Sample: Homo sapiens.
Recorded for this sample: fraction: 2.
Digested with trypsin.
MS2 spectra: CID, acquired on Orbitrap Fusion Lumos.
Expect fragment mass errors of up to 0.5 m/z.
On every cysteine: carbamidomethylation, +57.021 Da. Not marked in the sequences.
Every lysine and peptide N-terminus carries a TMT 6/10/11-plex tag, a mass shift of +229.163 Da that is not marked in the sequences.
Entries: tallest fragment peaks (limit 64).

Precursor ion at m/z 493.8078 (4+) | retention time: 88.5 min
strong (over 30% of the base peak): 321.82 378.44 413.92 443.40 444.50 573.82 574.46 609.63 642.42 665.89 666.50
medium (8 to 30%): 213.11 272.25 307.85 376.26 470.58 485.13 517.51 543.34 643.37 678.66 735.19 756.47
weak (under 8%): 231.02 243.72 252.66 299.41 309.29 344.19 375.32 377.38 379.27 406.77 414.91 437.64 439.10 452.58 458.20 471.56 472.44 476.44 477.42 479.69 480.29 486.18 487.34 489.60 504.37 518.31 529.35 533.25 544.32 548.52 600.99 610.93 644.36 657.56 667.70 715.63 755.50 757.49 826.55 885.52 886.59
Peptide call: QQGVLALRPYLQK
Certainty: 99%
PTMs: only the fixed ones
Chemical formula: C85[13C]8H156N22[15N]2O22
Error: -0.7 ppm
Bond coverage: 9 of 12
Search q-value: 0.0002
Protein match: Methionine--tRNA ligase, cytoplasmic (MARS1, P56192)
Position in protein: 192-204
Residues the ladder does not order: Q1-G3, P9-Y10
Ion assignments:
b3²⁺	272.25
b4²⁺	321.82
y1	376.26
y1 M+1	377.38
b5²⁺	378.44
b6²⁺	413.92
y9³⁺	444.50
b7²⁺	470.58
y2	504.37
y6²⁺	517.51
b3	543.34
b3 M+1	544.32
b8²⁺	548.52
y7²⁺	573.82
y8²⁺	609.63
b4	642.42
y9²⁺	665.89
b10²⁺	678.66
y10²⁺	715.63
b11²⁺	735.19
b5	755.50
b6	826.55